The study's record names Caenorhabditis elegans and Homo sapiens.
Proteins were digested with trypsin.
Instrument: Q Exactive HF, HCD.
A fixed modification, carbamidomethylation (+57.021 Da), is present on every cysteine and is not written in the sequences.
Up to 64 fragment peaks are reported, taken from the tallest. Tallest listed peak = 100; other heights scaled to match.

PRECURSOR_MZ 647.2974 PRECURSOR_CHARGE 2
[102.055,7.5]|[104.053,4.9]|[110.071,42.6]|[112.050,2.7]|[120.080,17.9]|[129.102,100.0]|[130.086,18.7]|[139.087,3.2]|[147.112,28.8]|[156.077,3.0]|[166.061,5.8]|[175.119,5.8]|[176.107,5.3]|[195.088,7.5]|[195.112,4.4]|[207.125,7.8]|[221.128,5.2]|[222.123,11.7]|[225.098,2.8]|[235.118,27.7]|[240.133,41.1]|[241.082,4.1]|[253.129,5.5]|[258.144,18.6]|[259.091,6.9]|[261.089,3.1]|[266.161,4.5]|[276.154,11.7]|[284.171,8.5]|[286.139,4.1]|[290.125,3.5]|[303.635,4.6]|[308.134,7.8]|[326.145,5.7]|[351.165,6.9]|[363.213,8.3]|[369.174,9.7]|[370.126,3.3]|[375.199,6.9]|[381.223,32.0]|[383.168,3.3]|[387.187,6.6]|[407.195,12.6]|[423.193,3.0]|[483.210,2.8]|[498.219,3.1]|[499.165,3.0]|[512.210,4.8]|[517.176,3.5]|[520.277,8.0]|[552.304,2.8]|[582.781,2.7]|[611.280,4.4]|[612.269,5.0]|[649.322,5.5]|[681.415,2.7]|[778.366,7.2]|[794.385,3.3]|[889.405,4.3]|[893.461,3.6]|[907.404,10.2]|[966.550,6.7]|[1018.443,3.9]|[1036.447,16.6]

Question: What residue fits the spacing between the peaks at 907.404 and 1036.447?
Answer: A difference of 129.043 is observed; it matches glutamate (E), residue mass 129.043.

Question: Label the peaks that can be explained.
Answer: 147.11 y1 +K | 276.15 y2 +E | 407.20 y3 +M | 520.28 y4 +L | 649.32 y5 +E | 778.37 y6 +E | 907.40 y7 +E | 1036.45 y8 +E | 582.78 y9++ +K | 258.14 b2 +EK | 387.19 b3 +E | 1018.44 b8 | 129.10 y1-H2O | 130.09 y1-NH3 | 889.41 y7-H2O | 240.13 b2-H2O | 369.17 b3-H2O | 498.22 b4-H2O | 102.06 a1 | 517.18 internal EEEE | 104.05 M immonium

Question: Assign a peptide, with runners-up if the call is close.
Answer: EKEEEELMEK
Match probability: 0.99

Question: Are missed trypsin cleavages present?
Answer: Missed sites: 1, after K2.

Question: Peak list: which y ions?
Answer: y1, y2, y3, y4, y5, y6, y7, y8 and y9.

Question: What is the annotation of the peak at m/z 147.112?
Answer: The identity of the m/z 147.112 peak is y1: the last residue (K), charge 1+.

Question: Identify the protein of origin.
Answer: Protein Red (IK, Q13123, Homo sapiens), residues 182 to 191.